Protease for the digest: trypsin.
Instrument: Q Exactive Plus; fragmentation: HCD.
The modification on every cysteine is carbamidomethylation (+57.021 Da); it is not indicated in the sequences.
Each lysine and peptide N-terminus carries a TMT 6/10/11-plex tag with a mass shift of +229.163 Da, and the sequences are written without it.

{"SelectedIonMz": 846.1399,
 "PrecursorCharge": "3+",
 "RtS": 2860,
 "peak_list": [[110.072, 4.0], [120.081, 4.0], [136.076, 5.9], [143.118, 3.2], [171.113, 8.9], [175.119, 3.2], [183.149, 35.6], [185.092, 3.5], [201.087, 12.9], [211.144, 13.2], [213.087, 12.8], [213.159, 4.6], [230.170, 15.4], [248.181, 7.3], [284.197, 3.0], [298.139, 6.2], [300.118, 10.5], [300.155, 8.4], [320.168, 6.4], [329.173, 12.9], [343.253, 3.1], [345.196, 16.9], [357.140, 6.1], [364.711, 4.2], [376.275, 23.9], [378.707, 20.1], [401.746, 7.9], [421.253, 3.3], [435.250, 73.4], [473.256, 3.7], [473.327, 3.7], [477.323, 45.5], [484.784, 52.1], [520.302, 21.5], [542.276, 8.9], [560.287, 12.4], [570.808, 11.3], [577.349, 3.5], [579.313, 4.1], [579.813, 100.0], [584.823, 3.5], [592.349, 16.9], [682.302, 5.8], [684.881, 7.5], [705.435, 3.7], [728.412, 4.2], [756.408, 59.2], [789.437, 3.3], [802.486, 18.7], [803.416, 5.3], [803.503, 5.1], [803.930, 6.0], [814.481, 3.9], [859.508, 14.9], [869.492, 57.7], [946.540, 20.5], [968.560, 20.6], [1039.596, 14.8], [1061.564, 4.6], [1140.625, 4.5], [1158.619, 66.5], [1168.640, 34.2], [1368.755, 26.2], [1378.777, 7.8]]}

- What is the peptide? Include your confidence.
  {"N[Deamidated]GASPVLVAEPIPDSGPLDTK": "secure, 99%"}

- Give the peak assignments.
  143.118 is internal VA-CO; 171.113 is internal VA; 183.149 is internal PI-CO; 185.092 is internal SP; 201.087 is internal AE; 211.144 is internal PI; 213.087 is internal PD; 213.159 is internal VL; 230.170 is whole tag; 284.197 is internal LVA; 298.139 is internal AEP; 300.118 is internal PDS; 300.155 is internal VAE; 345.196 is b1; 357.140 is internal PDSG; 376.275 is y1; 401.746 is y5 2+; 421.253 is y6-H2O 2+; 473.256 is b3; 477.323 is y2; 542.276 is b4-H2O; 560.287 is b4; 570.808 is y9-H2O 2+; 579.813 is y9 2+; 592.349 is y3; 684.881 is y11 2+; 705.435 is y4; 728.412 is a6; 756.408 is b6; 802.486 is y5; 859.508 is y6; 869.492 is b7; 946.540 is y7; 968.560 is b8; 1039.596 is b9; 1061.564 is y8; 1158.619 is y9; 1168.640 is b10; 1368.755 is y11; 1378.777 is b12

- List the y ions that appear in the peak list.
  y1, y2, y3, y4, y5, y6, y7, y8, y9 and y11.

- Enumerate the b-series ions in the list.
  b1, b3, b4, b6, b7, b8, b9, b10 and b12.

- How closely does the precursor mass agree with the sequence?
  Calculated m/z: 846.1352; error: +5.6 ppm.

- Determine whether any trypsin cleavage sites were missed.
  None were missed.